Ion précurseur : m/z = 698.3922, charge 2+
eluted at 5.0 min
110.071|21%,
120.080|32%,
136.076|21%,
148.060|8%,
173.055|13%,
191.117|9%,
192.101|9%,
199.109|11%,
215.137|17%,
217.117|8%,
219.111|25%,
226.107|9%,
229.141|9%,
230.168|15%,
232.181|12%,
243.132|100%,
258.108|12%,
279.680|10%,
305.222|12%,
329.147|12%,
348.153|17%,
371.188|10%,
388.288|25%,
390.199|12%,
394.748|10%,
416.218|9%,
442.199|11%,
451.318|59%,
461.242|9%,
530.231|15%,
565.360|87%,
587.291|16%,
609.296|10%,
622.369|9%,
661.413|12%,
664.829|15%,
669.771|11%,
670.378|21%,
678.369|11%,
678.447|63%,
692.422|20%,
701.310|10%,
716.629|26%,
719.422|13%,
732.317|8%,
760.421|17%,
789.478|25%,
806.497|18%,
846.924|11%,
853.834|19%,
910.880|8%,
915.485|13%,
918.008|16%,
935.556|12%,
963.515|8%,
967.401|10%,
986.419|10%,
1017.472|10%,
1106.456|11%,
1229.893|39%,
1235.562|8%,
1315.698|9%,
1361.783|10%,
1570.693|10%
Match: IEFAEQINK[TMTpro] 99%
Mods: a TMTpro tag on K9; Chemical formula: C57[13C]7H103N13[15N]2O19; Calculated mass: 1394.7730 Da; Backbone bonds with an ion: 7 of 8; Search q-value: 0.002; Residues the ladder does not order: I1-E2
Fragment matches:
- 120.080: immonium F
- 191.117: FA-CO internal
- 215.137: a2
- 219.111: FA internal
- 243.132: b2
- 258.108: EQ internal
- 348.153: EFA internal
- 371.188: EQI internal
- 390.199: b3
- 451.318: y1
- 461.242: b4
- 565.360: y2
- 661.413: y3-NH3
- 678.447: y3
- 701.310: b6-NH3
- 789.478: y4-NH3
- 806.497: y4
- 935.556: y5

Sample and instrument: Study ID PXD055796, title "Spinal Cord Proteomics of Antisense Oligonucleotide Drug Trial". The sample comes from Homo sapiens. Recorded for this sample: run type: fraction series; material: spinal cord tissue; extract: high-pH reversed-phase peptide fraction; fraction: 55. enzyme=trypsin. These are HCD spectra acquired on Orbitrap Astral.